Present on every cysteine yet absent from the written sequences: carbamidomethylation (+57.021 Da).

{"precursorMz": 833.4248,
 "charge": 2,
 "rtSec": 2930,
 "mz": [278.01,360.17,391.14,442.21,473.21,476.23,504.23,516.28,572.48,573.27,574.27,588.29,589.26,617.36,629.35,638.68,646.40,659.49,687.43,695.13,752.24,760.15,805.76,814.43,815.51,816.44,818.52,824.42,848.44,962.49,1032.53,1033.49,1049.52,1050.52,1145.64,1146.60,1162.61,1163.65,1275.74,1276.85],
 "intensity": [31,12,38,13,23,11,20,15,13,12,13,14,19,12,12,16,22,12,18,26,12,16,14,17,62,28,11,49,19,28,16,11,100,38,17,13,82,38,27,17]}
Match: YNIILSNSDQNKEK
Confidence in the match: 99%
PTMs: none; Elemental formula: C71H116N20O26; Cleavages seen: 7 of 13; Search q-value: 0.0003; Protein match: Catabolite control protein A (HNR31_000587, A0A7W0BXQ5); Residues: 91-104; Precursor neutral mass: 1664.835 Da
Peaks accounted for: 1049.52 y9+, 1162.61 y10+, 824.42 p-H2O++, 1163.65 y10+ M+1, 391.14 b3+, 1050.52 y9+ M+1, 278.01 b2+, 962.49 y8+, 1275.74 y11+, 695.13 y12++, 646.40 y5+, 504.23 b4+, 848.44 y7+, 687.43 b6-NH3+, 1276.85 y11+ M+1, 1145.64 y10-NH3+, 1032.53 y9-NH3+, 516.28 y9-H2O++, 1146.60 y10-NH3+ M+1, 617.36 b5+, 629.35 y5-NH3+ or y11-H2O++, 818.52 b7+, 1033.49 y9-NH3+ M+1, 476.23 a4+

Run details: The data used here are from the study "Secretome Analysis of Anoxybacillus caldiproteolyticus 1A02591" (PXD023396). Sample species: Thermaerobacillus caldiproteolyticus. Experimental condition: strain: 1A02591; material: culture supernatant (secretome); medium: casein medium (0.3% casein, 0.2% yeast extract, artificial seawater, pH 7.5); time: 12 h growth at 55°C; extract: TCA/acetone precipitated proteins, trypsin digest; genome: JAEILW000000000. Peptides were generated by digestion with trypsin. Fragment spectra were generated by CID and measured on LTQ Orbitrap Elite. The fragment scans are low resolution (about ±0.5 m/z).